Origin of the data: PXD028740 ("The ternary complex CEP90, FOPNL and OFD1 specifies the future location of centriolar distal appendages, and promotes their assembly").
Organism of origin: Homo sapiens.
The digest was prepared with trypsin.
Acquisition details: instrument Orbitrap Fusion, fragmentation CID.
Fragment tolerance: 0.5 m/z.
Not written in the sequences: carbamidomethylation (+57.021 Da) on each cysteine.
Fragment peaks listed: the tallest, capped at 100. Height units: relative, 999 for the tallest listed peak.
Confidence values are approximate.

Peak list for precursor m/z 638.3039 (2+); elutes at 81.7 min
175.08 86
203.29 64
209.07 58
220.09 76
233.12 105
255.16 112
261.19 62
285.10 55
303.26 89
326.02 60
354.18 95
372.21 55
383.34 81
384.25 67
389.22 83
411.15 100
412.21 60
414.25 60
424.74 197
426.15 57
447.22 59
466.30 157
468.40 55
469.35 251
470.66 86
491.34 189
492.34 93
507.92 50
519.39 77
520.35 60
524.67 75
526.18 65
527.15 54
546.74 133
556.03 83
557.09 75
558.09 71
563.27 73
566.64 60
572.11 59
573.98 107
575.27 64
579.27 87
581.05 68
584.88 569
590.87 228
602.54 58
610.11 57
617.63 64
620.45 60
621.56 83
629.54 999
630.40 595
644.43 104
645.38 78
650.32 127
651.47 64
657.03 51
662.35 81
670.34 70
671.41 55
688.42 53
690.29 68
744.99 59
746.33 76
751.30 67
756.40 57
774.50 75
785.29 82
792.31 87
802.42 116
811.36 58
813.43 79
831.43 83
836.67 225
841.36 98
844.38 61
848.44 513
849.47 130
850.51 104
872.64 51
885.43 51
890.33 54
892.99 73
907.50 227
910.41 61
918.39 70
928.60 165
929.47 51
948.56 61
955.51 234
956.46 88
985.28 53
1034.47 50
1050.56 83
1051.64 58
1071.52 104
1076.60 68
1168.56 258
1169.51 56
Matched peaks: 209.07 = b2-NH3+, 285.10 = y2-H2O+, 303.26 = y2+, 411.15 = b4-NH3+, 424.74 = y7++, 466.30 = y3+, 579.27 = y4+, 629.54 = precursor-H2O++, 650.32 = y5+, 651.47 = y5+ isotope, 751.30 = y6+, 792.31 = b8-H2O+, 848.44 = y7+, 849.47 = y7+ isotope, 955.51 = b9-H2O+, 1050.56 = y9+, 1051.64 = y9+ isotope
Candidate: QPDSPTALYHF, 99%
Modified residues: none; Chemical formula: C59H82N14O18; Precursor error: +0.1 ppm; Matched intensity: 28%; Cleavages seen: 7 of 10; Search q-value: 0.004; Protein's organism: Homo sapiens; Termini: one end was not made by the enzyme; Residues the ladder does not order: Q1-P2, D3-S4, H10-F11